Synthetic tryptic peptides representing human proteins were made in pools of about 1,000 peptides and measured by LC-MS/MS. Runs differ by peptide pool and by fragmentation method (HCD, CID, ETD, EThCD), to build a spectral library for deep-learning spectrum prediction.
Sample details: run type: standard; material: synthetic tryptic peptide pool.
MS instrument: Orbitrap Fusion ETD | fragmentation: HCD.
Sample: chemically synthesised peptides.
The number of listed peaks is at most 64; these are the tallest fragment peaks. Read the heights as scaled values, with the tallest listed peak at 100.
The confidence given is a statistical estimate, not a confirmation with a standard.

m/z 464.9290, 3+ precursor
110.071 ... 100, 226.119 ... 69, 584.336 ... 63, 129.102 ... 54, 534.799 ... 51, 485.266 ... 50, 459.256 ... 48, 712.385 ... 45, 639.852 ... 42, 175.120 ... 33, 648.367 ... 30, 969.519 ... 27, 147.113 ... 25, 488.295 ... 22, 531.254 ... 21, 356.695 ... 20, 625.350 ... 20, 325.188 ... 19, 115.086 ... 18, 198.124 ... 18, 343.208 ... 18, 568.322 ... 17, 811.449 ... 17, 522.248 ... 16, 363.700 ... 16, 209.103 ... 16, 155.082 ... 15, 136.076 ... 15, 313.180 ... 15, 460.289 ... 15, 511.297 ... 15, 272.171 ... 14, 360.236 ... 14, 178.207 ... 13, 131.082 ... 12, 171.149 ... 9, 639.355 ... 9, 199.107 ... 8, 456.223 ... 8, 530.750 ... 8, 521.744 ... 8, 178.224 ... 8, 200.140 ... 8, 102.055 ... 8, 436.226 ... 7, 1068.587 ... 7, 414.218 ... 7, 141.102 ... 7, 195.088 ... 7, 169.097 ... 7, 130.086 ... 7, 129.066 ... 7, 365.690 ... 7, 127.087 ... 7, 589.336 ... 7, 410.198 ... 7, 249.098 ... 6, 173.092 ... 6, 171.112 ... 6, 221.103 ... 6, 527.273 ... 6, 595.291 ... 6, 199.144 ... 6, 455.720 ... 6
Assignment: PQVVSAVSHQGKR (very high, 99%)
Monoisotopic mass: 1391.7633 Da; Mass error: +1.3 ppm; Matched intensity: 64%; Bond coverage: 11 of 12; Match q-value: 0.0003; Cleavage: one end was not made by the enzyme
Matched peaks: H immonium (110.07); b2 (226.12); y11(2+) (584.34); y10(2+) (534.80); y9(2+) (485.27); p-NH3(3+) (459.26); y6 (712.39); y12-NH3(2+) (639.85); y1 (175.12); y12(2+) (648.37); y9 (969.52); y4 (488.30); y6(2+) (356.70); y5 (625.35); b3 (325.19); a2 (198.12); y3-NH3 (343.21); y7 (811.45); y5(2+) (313.18); b5 (511.30); y3 (360.24); int. VV-CO (171.15); y12-H2O(2+) (639.36); y10 (1068.59); int. AV (171.11); int. VV (199.14)